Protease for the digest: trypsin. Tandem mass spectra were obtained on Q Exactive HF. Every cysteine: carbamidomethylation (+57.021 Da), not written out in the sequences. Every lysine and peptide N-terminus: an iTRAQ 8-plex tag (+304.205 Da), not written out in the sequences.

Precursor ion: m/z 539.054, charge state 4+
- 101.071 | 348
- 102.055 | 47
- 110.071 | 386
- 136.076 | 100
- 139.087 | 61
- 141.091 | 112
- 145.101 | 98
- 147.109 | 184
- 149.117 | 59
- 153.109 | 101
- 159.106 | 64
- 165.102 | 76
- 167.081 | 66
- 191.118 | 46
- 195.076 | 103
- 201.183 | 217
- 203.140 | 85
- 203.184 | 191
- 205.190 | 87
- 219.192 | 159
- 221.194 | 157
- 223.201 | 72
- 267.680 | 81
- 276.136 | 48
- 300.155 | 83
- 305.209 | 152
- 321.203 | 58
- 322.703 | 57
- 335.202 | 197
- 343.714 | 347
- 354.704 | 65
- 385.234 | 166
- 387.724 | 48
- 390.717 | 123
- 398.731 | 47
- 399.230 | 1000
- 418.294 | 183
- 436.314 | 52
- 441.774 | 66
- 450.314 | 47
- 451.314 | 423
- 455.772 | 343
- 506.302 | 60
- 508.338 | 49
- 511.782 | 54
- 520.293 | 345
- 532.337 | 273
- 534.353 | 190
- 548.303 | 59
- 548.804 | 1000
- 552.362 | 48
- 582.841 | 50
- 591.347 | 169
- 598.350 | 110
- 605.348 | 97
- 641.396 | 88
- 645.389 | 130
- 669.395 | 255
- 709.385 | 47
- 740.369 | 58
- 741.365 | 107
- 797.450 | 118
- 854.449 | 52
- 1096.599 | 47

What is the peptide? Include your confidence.
1. LNHQLEGLAFQM[Oxidation]K (prob. 0.99)

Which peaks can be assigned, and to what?
451.314 y1 +K, 598.350 y2 +M[Oxidation], 418.294 b1 +L, 532.337 b2 +N, 669.395 b3 +H, 335.202 b3++, 797.450 b4 +Q, 399.230 b4++, 455.772 b5++ +L, 520.293 b6++ +E, 1096.599 b7 +G, 548.804 b7++, 605.348 b8++ +L, 534.353 y2-CH4SO, 709.385 y3-NH3, 390.717 b4-NH3++, 511.782 b6-NH3++, 641.396 a3, 300.155 int LEG, 101.071 immonium Q, 102.055 immonium E, 110.071 immonium H, 305.209 intact tag

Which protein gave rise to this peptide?
Apolipoprotein A-IV (A0A8C2NWY7), residues 363 to 375; it is shared, with other genes numbering 1.

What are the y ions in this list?
y1 and y2.